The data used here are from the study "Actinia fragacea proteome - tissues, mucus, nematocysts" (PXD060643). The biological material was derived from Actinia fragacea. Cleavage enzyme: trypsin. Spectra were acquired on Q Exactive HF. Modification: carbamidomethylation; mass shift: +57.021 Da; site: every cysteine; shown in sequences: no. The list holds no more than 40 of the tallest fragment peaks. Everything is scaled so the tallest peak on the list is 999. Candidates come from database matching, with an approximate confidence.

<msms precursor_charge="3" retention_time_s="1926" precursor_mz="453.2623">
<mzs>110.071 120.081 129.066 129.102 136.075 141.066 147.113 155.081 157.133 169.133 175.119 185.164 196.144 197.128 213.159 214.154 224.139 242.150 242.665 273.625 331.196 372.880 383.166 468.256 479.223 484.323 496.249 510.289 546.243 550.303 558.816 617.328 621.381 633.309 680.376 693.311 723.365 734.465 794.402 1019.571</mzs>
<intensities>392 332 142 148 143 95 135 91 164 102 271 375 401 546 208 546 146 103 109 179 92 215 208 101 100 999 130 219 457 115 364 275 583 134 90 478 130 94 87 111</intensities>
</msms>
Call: unidentified
Measured neutral mass: 1356.765 Da